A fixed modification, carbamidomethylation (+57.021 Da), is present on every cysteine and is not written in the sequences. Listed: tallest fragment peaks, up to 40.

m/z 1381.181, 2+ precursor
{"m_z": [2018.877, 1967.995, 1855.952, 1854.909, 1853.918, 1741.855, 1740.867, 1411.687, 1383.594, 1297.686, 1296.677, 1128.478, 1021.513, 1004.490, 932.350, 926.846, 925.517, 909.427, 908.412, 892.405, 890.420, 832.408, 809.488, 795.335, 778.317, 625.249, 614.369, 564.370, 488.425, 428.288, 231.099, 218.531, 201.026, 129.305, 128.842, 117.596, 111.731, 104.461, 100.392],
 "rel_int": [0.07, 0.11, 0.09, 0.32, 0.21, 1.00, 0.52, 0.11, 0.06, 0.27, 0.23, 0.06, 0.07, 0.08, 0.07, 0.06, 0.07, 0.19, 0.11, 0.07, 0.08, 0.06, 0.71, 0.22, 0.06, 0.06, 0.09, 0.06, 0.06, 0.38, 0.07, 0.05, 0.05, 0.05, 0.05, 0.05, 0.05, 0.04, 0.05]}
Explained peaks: y4 (428.288), y8 (809.488), y13 (1296.677), y14 +N[Deamidated] (1411.687), y17 +PTM (1740.867), y18 +L (1853.918), b2 +TE (231.099), b7 (795.335), b8 +I (908.412), b9 +L (1021.513), b7-17 (778.317), b8-18 (890.420), b9-17 (1004.490), y13 13C (1297.686), y18 13C (1854.909)
Possible peptides:
#1 TEFTQGMILPTMN[Deamidated]GESVDPVGQPALK [0.90]
Mods: deamidation on N13 | Chemical formula: C120H193N29O41S2 | Monoisotopic mass: 2760.3350 Da

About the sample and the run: The sample originates from Homo sapiens. Sample conditions: material: cell line. Digestion: trypsin. Fragmentation used: HCD.